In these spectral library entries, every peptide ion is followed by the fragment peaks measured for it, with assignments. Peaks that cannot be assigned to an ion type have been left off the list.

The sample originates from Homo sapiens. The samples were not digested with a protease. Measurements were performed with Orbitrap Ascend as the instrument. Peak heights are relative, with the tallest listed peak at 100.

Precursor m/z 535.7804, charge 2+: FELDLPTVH
110.071 14 immonium H
120.081 79 immonium F
156.077 25 y1+
201.124 7 TV internal
229.118 6 LD internal
249.124 100 a2+
255.145 10 y2+
277.119 59 b2+
390.202 5 b3+
435.238 6 y4-H2O+
453.246 51 y4+
505.230 5 b4+
548.318 3 y5-H2O+
566.330 44 y5+
681.359 24 y6+
776.428 4 y7-H2O+
794.441 84 y7+
905.474 6 y8-H2O+
923.485 10 y8+
Estimated confidence: 99%

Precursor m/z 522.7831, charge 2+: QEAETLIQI
132.102 13 y1+
242.150 100 y2-H2O+
243.134 52 y2-NH3+
260.161 14 y2+
329.146 10 b3+
355.235 9 y3-H2O+
458.189 7 b4+
541.225 11 b5-H2O+
542.212 7 b5-NH3+
559.237 11 b5+
654.308 43 b6-H2O+
672.319 44 b6+
767.396 19 b7-H2O+
785.403 7 b7+
Estimated confidence: 99%